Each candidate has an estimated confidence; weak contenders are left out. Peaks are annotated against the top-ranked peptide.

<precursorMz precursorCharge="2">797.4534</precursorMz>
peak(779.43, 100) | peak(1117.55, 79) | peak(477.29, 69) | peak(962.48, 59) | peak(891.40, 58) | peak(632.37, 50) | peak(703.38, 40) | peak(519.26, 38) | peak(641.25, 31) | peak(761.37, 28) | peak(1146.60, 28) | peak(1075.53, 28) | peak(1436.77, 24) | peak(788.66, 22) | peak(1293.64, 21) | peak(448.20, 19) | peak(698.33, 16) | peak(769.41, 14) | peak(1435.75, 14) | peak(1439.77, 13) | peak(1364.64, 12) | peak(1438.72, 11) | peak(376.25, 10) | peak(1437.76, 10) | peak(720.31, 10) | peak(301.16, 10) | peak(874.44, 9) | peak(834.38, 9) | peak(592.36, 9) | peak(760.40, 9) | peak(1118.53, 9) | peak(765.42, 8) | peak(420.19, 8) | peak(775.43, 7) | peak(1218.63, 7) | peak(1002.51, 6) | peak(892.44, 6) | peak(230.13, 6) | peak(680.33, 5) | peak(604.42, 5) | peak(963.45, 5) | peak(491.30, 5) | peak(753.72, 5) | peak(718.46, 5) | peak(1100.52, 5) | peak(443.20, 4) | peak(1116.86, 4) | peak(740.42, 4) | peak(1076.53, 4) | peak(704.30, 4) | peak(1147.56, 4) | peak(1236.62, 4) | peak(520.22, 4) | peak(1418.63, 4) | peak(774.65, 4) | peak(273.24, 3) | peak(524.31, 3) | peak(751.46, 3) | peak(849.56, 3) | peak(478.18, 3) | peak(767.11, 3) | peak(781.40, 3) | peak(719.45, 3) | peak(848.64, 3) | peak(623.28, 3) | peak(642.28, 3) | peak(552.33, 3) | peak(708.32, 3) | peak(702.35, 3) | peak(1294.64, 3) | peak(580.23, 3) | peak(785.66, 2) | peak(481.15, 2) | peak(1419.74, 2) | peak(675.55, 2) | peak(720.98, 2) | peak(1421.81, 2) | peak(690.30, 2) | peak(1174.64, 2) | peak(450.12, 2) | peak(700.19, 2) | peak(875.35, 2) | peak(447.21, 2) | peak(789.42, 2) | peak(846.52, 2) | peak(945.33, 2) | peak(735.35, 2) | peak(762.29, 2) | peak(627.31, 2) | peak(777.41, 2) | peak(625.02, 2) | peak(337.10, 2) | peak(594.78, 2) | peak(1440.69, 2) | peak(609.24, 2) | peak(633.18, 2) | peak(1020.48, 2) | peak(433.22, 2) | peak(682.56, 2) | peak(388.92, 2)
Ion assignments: y1 +K(tmt) 376.25, y2 +T 477.29, y3 +D 592.36, y4 +Q 720.31, y5 +N 834.38, y6 +G 891.40, y7 +A 962.48, y8 +L 1075.53, y9 +A 1146.60, y10 +F 1293.64, b1 +(tmt)-A 301.16, b2 +F 448.20, b3 +A 519.26, b4 +L 632.37, b5 +A 703.38, b6 +G 760.40, b7 +N 874.44, b8 +Q 1002.51, b9 +D 1117.55, b10 +T 1218.63, y4-H2O 702.35, b9-NH3 1100.52, a1 273.24, a2 420.19, a3 491.30, a4 604.42, precursor-H2O 2+ 788.66, y2 isotope 478.18, b3 isotope 520.22, b4 isotope 633.18, b5 isotope 704.30, b7 isotope 875.35, y6 isotope 892.44, y7 isotope 963.45, y8 isotope 1076.53, b9 isotope 1118.53, y9 isotope 1147.56, y10 isotope 1294.64
Best hit: (tmt)-AFALAGNQDTK(tmt)
Certainty: 99%
Modifications: a TMT 6/10/11-plex tag on the N-terminus and a TMT 6/10/11-plex tag on K11
Chemical formula: C65[13C]8H118N16[15N]2O21
Monoisotopic mass: 1592.8928 Da
Error: -0.3 ppm
Explained intensity: 61%
Backbone bonds with an ion: 10 of 10
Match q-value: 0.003
Protein: Alpha-2-macroglobulin-P (A2m, Q6GQT1)
Residues: 1153-1163
Protein's organism: Mus musculus
Measured neutral mass: 1592.892 Da

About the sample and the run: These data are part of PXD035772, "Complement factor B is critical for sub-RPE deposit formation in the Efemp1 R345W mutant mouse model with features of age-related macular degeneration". Organism: Mus musculus. The protease here was trypsin. The instrument in this experiment was Orbitrap Fusion Lumos; ions were fragmented by CID. The fragment scans are low resolution (about ±0.5 m/z).